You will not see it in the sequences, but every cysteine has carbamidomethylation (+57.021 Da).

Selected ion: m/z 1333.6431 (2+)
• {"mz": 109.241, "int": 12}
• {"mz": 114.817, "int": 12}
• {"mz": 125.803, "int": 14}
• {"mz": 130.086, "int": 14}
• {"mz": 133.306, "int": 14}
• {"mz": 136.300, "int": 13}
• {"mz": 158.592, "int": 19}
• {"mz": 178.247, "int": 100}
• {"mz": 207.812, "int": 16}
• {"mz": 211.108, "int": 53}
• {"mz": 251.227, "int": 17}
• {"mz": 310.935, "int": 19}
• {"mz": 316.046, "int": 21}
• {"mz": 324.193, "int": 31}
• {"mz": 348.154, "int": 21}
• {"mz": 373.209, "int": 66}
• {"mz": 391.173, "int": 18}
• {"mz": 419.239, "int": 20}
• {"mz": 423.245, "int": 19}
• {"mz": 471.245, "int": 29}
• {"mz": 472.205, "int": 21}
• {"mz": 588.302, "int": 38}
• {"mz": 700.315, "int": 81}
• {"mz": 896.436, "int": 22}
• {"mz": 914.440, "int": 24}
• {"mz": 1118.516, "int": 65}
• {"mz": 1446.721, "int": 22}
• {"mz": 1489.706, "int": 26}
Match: [+42.0106]-VSLENDLTGSYITIGCELATNPEK
Confidence: uncertain, 40%
Measured neutral mass: 2665.272 Da
Labelled peaks:
y1-NH3+: 130.086
b2-H2O+: 211.108
b3-H2O+: 324.193
y3+: 373.209
b4+: 471.245
internal LEND: 472.205
y5+: 588.302
b6+: 700.315
b8-H2O+: 896.436
b8+: 914.440
y10+: 1118.516

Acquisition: The sample derives from Prevotella intermedia ATCC 25611 = DSM 20706. Prevotella intermedia was fractionated into membrane, soluble, detergent-extracted inner membrane and outer membrane vesicle samples to characterise its O-glycoproteome. Some membrane and vesicle samples were partially deglycosylated with trifluoromethanesulfonic acid. Proteins were separated by SDS-PAGE into 12 gel segments, digested and analysed by LC-MS/MS. Sample details: strain: ATCC 25611. Enzyme: trypsin. Source instrument: Orbitrap Fusion Lumos.